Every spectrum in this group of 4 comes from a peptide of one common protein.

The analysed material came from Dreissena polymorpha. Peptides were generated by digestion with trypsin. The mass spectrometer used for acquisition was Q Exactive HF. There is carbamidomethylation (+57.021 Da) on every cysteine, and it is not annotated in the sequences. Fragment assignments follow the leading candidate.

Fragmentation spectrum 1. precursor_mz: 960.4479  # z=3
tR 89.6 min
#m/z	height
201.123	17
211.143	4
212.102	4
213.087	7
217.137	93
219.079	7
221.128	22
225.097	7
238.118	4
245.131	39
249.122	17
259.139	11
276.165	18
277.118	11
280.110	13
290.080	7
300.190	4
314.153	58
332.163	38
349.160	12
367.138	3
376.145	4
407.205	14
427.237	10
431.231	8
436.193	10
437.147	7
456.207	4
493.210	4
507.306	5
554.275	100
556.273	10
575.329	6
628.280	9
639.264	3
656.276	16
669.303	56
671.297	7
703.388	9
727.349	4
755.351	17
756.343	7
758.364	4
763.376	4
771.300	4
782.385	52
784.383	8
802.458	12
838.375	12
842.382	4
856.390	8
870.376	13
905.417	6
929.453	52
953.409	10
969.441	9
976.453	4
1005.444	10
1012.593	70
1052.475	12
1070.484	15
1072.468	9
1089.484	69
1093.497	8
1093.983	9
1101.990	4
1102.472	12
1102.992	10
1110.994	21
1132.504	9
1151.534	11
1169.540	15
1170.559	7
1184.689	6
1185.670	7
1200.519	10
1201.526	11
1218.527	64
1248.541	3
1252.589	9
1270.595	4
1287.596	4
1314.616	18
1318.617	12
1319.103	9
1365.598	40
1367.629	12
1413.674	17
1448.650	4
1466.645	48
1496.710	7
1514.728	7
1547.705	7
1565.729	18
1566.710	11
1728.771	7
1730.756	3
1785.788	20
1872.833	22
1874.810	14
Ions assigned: 201.123 -> internal SI, 212.102 -> internal PN, 213.087 -> internal DP, 217.137 -> a2, 219.079 -> internal MS, 221.128 -> internal TF-CO, 225.097 -> internal HS, 245.131 -> b2, 249.122 -> internal TF, 259.139 -> y2-NH3, 276.165 -> y2, 277.118 -> internal FE, 290.080 -> internal EC, 300.190 -> internal SIV, 314.153 -> b3-H2O, 332.163 -> b3, 349.160 -> internal PNH, 407.205 -> y3, 427.237 -> b4-H2O, 431.231 -> internal MSIV, 436.193 -> internal PNHS, 437.147 -> internal FEC, 554.275 -> y4, 656.276 -> internal PNHSGY, 669.303 -> y5, 782.385 -> y6, 929.453 -> y7, 1005.444 -> y16(2+), 1072.468 -> y8-NH3, 1089.484 -> y8, 1101.990 -> y18-H2O(2+), 1102.472 -> y18-NH3(2+), 1110.994 -> y18(2+), 1151.534 -> b11, 1200.519 -> y9-H2O, 1201.526 -> y9-H2O M+1, 1218.527 -> y9, 1314.616 -> b12, 1365.598 -> y10, 1413.674 -> b13, 1448.650 -> y11-H2O, 1466.645 -> y11, 1496.710 -> b14-H2O, 1514.728 -> b14, 1547.705 -> y12-H2O, 1565.729 -> y12, 1728.771 -> y13, 1785.788 -> y14, 1872.833 -> y15
Best candidate: IMSIVDPNHSGYVTFECFLDFMTR
Confidence in the match: confident
Runners-up: none in contention

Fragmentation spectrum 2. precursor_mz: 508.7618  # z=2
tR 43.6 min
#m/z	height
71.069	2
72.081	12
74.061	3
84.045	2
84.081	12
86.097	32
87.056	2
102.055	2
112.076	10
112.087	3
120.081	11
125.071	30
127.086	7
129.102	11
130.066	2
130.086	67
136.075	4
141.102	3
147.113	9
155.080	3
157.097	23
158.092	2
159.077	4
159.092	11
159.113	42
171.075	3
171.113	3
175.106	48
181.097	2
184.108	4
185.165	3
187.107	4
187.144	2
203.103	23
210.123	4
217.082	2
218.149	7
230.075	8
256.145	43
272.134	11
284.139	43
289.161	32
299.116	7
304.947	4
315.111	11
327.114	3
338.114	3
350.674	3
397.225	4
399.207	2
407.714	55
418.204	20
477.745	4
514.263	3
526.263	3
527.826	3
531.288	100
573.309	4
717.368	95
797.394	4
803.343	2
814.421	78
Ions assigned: 74.061 -> a1, 84.045 -> Imm-E-H2O, 86.097 -> Imm-L/I, 87.056 -> Imm-N, 102.055 -> Imm-E, 112.087 -> Imm-R-NH3, 158.092 -> y1-NH3, 159.092 -> Imm-W, 175.106 -> a2, 203.103 -> b2, 256.145 -> internal PW-CO, 272.134 -> y2-NH3, 284.139 -> internal PW, 289.161 -> y2, 350.674 -> y5-NH3(2+), 397.225 -> internal PWL, 407.714 -> y6(2+), 418.204 -> y3, 514.263 -> y4-NH3, 526.263 -> internal PWLE, 531.288 -> y4, 717.368 -> y5, 797.394 -> y6-NH3, 814.421 -> y6
Best candidate: TTPWLENR
Confidence in the match: confident
Runners-up: none in contention

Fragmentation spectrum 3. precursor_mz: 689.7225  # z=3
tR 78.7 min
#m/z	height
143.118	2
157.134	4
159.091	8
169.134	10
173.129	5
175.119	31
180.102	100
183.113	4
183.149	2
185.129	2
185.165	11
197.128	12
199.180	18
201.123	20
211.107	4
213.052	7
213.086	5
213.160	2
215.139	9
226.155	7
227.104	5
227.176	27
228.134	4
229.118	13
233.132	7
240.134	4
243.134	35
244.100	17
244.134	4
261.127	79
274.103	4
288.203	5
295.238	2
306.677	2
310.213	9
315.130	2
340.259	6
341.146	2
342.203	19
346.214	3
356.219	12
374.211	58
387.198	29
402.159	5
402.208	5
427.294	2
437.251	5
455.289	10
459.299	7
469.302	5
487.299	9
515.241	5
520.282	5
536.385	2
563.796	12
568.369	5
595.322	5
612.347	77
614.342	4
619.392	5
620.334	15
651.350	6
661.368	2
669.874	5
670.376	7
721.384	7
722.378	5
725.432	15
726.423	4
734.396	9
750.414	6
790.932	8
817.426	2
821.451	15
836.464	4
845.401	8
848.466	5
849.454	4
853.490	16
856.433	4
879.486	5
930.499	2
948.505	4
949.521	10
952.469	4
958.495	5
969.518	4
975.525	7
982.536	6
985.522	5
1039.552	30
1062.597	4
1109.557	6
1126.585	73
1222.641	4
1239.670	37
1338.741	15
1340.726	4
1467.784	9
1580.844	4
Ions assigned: 173.129 -> internal IS-CO, 175.119 -> y1, 183.113 -> internal IS-H2O, 185.165 -> internal VI-CO, 197.128 -> b2-CH4SO, 199.180 -> internal LL-CO, 201.123 -> internal IS, 211.107 -> internal EV-H2O, 213.086 -> internal PD, 213.160 -> internal VI, 215.139 -> internal LE-CO, 226.155 -> internal PK, 227.176 -> internal LL, 229.118 -> internal EV, 233.132 -> a2, 243.134 -> internal LE, 261.127 -> b2, 274.103 -> internal SGE, 306.677 -> y5(2+), 310.213 -> b3-CH4SO, 315.130 -> internal GEQ, 340.259 -> internal LLL, 342.203 -> internal LEV, 346.214 -> a3, 356.219 -> internal LLE, 374.211 -> b3, 387.198 -> y3, 402.159 -> internal SGEQ, 455.289 -> internal LLEV, 459.299 -> a4, 469.302 -> internal LLLE, 487.299 -> b4, 520.282 -> y9(2+), 563.796 -> y10(2+), 595.322 -> y5-NH3, 612.347 -> y5, 620.334 -> y11(2+), 669.874 -> y12(2+), 670.376 -> y12(2+) M+1, 725.432 -> y6, 734.396 -> y13(2+), 790.932 -> y14(2+), 836.464 -> y7-NH3, 853.490 -> y7, 982.536 -> y8, 1039.552 -> y9, 1109.557 -> y10-NH3, 1126.585 -> y10, 1222.641 -> y11-NH3, 1239.670 -> y11, 1338.741 -> y12, 1467.784 -> y13
Best candidate: LM[Oxidation]LLLEVISGEQLPKPDR
Confidence in the match: confident
Runners-up: none in contention

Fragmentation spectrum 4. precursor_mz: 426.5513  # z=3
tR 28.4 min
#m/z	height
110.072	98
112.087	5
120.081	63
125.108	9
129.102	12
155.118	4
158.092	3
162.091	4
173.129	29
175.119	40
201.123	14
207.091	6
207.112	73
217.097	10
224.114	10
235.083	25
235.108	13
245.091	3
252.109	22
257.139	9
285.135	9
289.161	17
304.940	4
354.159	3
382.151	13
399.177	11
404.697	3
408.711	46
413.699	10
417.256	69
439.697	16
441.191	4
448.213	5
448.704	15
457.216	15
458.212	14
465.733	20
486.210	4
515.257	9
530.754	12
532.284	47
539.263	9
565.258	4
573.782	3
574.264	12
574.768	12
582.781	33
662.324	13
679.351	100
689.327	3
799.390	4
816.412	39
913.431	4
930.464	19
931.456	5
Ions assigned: 110.072 -> Imm-H, 112.087 -> Imm-R-NH3, 120.081 -> Imm-F, 158.092 -> y1-NH3, 173.129 -> a2, 175.119 -> y1, 201.123 -> b2, 207.112 -> internal SF-CO, 217.097 -> internal SF-H2O, 224.114 -> internal NH-CO, 235.108 -> internal SF, 252.109 -> internal NH, 257.139 -> internal HF-CO, 285.135 -> internal HF, 289.161 -> y2, 399.177 -> internal FNH, 408.711 -> y6(2+), 417.256 -> y3, 457.216 -> y7-NH3(2+), 465.733 -> y7(2+), 486.210 -> internal SFNH, 515.257 -> y4-NH3, 530.754 -> y8-NH3(2+), 532.284 -> y4, 539.263 -> y8(2+), 573.782 -> y9-H2O(2+), 574.264 -> y9-NH3(2+), 574.768 -> y9-NH3(2+) M+1, 582.781 -> y9(2+), 662.324 -> y5-NH3, 679.351 -> y5, 799.390 -> y6-NH3, 816.412 -> y6, 913.431 -> y7-NH3, 930.464 -> y7
Best candidate: LSFNHFDKNR
Confidence in the match: confident
Runners-up: none in contention

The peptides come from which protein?
F-actin cross-linking protein (DPMN_090261, A0A9D4KXE1).

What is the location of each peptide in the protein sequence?
LMLLLEVISGEQLPKPDR (64-81), TTPWLENR (292-299), LSFNHFDKNR (751-760), IMSIVDPNHSGYVTFECFLDFMTR (793-816).

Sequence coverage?
They cover 6% of the protein, 60 of its 927 residues.